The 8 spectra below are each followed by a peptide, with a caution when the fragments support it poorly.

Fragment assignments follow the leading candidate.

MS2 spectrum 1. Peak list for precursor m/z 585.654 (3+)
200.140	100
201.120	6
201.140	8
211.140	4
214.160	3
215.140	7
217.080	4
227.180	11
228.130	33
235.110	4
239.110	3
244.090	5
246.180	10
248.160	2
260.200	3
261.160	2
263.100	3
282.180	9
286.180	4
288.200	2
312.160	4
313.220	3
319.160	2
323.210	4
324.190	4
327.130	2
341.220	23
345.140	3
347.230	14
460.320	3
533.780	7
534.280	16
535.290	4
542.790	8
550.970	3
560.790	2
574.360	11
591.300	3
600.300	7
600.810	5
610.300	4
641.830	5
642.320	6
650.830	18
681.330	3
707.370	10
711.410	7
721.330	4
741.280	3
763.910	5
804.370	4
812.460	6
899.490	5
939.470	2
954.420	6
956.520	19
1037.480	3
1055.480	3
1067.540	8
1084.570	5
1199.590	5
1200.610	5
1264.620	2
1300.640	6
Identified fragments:
- a2, 200.140
- internal LT, 215.140
- internal TD, 217.080
- b2, 228.130
- internal DQ, 244.090
- y2, 246.180
- a3, 313.220
- b3-H2O, 323.210
- b3-NH3, 324.190
- internal TDQ-H2O, 327.130
- b3, 341.220
- internal TDQ, 345.140
- y3, 347.230
- y4, 460.320
- y10-H2O++, 533.780
- y10-NH3++, 534.280
- y10++, 542.790
- y5, 574.360
- y11-H2O++, 591.300
- y11++, 600.300
- y12-H2O++, 641.830
- y12-NH3++, 642.320
- y12++, 650.830
- y13++, 707.370
- y6, 711.410
- y14++, 763.910
- y7, 812.460
- y8, 899.490
- y9, 956.520
- y10-NH3, 1067.540
- y10, 1084.570
- y11, 1199.590
- y12, 1300.640
Peptide matches: {"NLLLTDQGSTHNITVK with an M+1 precursor": "99%"}
Share of listed intensity explained: 75%
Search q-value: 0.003
Order not fixed by the main ion series: N1-L2, V15-K16

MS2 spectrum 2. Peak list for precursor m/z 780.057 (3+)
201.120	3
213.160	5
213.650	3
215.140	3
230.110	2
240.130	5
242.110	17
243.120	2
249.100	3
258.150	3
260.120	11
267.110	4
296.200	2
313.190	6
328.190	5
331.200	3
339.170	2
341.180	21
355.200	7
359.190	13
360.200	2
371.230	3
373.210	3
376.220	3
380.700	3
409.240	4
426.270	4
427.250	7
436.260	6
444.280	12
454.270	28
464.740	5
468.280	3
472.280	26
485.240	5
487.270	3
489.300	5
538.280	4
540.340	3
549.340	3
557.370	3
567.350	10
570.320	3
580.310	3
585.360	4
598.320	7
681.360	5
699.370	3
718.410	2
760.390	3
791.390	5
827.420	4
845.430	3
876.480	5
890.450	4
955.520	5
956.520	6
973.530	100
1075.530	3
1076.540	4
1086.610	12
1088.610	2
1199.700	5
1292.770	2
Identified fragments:
- y5-H2O++, 258.150
- b7++, 380.700
- b9++, 464.740
- b10++, 538.280
- b7, 760.390
- y8, 791.390
- y9, 890.450
- b10, 1075.530
- y10, 1076.540
Peptide matches: {"TGHRPPNPAFWWVNGSGTEVK with an M+1 precursor": "80%", "something unlisted": "20%"}

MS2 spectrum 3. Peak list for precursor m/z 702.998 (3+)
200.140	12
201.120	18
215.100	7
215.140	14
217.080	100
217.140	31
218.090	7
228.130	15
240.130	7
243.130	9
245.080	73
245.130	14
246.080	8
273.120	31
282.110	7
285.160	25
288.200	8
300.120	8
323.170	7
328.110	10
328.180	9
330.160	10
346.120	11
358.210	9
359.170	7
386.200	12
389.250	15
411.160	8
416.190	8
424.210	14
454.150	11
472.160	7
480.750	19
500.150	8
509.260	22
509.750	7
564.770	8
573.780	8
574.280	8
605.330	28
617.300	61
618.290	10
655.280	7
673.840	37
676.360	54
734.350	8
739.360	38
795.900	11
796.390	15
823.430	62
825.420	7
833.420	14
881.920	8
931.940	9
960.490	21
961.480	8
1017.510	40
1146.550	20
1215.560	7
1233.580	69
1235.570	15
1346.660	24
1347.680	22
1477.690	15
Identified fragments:
- internal TI, 215.140
- a2, 217.080
- b2, 245.080
- internal LM, 245.130
- internal TGN, 273.120
- y2, 288.200
- b3-H2O, 328.110
- b3, 346.120
- internal TGNL, 386.200
- y3, 389.250
- internal SEGH, 411.160
- y8++, 480.750
- y9++, 509.260
- y10-H2O++, 564.770
- y10++, 573.780
- y10++ M+1, 574.280
- y5, 605.330
- y11++, 617.300
- y12++, 673.840
- y6, 676.360
- y13++, 739.360
- y14++, 795.900
- y7, 823.430
- y17++, 931.940
- y8, 960.490
- y9, 1017.510
- y10, 1146.550
- y11-H2O, 1215.560
- y11, 1233.580
- y12, 1346.660
- y13, 1477.690
Peptide matches: {"DETGNLMISEGHFASETIR": "99%"}
Share of listed intensity explained: 70%
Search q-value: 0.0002
Order not fixed by the main ion series: D1-E2, G4-N5, S15-E16, I18-R19

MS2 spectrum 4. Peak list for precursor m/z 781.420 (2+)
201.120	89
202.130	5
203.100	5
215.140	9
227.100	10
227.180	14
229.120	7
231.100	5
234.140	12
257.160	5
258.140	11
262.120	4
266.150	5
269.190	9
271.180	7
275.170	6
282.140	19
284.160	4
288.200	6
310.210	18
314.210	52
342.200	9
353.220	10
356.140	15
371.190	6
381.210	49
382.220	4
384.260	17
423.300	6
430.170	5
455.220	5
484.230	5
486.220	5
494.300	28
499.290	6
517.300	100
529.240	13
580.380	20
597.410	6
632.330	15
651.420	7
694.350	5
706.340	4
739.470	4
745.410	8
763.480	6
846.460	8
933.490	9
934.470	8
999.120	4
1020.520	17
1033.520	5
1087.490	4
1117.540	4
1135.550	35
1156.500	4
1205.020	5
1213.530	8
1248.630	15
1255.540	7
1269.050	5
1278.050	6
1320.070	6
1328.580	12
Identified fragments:
- b2, 201.120
- internal TI, 215.140
- internal ID, 229.120
- internal PSV-H2O, 266.150
- internal PSV, 284.160
- b3, 314.210
- internal LID, 342.200
- internal PSVS, 371.190
- y5-H2O, 499.290
- y5, 517.300
- y6, 632.330
- y7, 745.410
- y8, 846.460
- y9, 933.490
- y10, 1020.520
- y11-H2O, 1117.540
- y11, 1135.550
- y12, 1248.630
Peptide matches: {"SLLIDSSTIDPSVSK": "99%"}
Share of listed intensity explained: 48%
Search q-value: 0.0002
Order not fixed by the main ion series: S1-L2, P11-K15

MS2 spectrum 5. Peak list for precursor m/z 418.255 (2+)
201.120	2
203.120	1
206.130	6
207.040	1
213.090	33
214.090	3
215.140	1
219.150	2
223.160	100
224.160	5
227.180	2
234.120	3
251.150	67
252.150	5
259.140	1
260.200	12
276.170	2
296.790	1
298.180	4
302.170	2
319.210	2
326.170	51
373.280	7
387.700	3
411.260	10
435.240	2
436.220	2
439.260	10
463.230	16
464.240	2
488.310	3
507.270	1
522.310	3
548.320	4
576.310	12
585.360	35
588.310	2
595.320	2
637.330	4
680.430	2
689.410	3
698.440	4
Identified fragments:
- b2, 251.150
- y2, 260.200
- internal IPD, 326.170
- y3, 373.280
- b4, 463.230
- y4, 488.310
- a5, 548.320
- b5, 576.310
- y5, 585.360
- y6-H2O, 680.430
- b6, 689.410
- y6, 698.440
Peptide matches: {"HIPDIIK": "99%"}
Share of listed intensity explained: 50%
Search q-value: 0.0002
Order not fixed by the main ion series: none

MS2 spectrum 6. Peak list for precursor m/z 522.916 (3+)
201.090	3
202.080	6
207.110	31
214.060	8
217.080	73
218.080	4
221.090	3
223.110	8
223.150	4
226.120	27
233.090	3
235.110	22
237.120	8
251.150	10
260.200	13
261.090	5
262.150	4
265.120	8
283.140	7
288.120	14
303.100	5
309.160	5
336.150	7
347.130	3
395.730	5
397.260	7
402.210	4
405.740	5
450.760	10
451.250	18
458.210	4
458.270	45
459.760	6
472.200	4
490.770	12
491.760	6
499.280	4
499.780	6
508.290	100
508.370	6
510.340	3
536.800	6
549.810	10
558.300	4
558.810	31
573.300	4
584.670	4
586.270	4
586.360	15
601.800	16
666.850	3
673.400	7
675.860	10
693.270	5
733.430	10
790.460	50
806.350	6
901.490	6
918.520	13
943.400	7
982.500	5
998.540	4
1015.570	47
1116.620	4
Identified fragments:
- b2, 202.080
- y2, 260.200
- b3-H2O, 347.130
- y3, 397.260
- y6++, 405.740
- y8++, 491.760
- y4, 510.340
- y9++, 573.300
- y10++, 601.800
- y5, 673.400
- y8, 982.500
Peptide matches: {"NSYGYGDHYIHIK": "90%"}
Share of listed intensity explained: 10%
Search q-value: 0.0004
Order not fixed by the main ion series: N1-S2, G6-D7, I12-K13

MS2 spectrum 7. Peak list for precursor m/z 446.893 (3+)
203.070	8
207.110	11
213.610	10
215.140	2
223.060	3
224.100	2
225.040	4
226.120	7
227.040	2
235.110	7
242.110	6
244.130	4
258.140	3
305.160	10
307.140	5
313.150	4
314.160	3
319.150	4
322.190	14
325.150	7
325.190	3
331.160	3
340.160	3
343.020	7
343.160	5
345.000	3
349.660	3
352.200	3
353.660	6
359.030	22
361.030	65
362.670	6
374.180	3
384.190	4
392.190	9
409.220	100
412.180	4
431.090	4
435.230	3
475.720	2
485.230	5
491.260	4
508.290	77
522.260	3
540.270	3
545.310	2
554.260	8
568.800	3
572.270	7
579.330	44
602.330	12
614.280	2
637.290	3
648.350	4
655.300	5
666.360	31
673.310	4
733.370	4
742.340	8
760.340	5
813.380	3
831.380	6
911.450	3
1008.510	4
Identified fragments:
- b2, 203.070
- internal DK, 244.130
- y2-NH3, 305.160
- b3-H2O, 313.150
- y2, 322.190
- b3, 331.160
- internal PGST, 343.160
- y3-NH3, 392.190
- y3, 409.220
- b5, 485.230
- y4-NH3, 491.260
- y4, 508.290
- b6-H2O, 554.260
- y11++, 568.800
- b6, 572.270
- y5, 579.330
- y6-H2O, 648.350
- b7-H2O, 655.300
- y6, 666.360
- b7, 673.310
- b8-H2O, 742.340
- b8, 760.340
- b9-H2O, 813.380
- b9, 831.380
- y9, 911.450
- y10, 1008.510
Peptide matches: {"SDKPGSTSAVSFR": "99%"}
Share of listed intensity explained: 61%
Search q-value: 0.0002
Order not fixed by the main ion series: S1-D2, F12-R13

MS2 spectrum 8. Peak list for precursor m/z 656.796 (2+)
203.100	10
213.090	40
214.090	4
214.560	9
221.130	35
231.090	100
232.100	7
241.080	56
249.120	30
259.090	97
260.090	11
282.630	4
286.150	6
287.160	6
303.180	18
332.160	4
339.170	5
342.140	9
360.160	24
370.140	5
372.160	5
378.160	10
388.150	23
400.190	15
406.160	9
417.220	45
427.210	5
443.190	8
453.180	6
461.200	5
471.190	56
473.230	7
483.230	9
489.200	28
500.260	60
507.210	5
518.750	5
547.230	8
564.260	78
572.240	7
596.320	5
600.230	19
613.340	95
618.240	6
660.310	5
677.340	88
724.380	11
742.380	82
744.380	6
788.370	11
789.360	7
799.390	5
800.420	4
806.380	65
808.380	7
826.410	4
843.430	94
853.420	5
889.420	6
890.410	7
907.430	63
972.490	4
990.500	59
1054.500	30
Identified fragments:
- b2-H2O, 241.080
- b2, 259.090
- y2-NH3, 286.150
- y2, 303.180
- y5++, 339.170
- a3, 378.160
- b3-H2O, 388.150
- y3-NH3, 400.190
- b3, 406.160
- y3, 417.220
- b4-H2O, 489.200
- y4-CH4SO, 500.260
- b4, 507.210
- y8-H2O++, 518.750
- y4-NH3, 547.230
- y4, 564.260
- y5-CH4SO, 613.340
- b5-H2O, 618.240
- y5-NH3, 660.310
- y5, 677.340
- y6-CH4SO, 742.380
- y6-H2O, 788.370
- y6-NH3, 789.360
- y6, 806.380
- y7-CH4SO, 843.430
- y7-H2O, 889.420
- y7-NH3, 890.410
- y7, 907.430
- y8-CH4SO, 990.500
- y8, 1054.500
Peptide matches: {"EEFTEIM(ox)NQR": "99%"}
Share of listed intensity explained: 69%
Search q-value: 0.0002
Order not fixed by the main ion series: Q9-R10

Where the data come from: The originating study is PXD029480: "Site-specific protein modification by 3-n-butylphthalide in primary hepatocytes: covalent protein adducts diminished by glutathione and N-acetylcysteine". Organism(s): Rattus norvegicus. Proteolysis was carried out with trypsin. The peptides were measured on Q Exactive HF-X.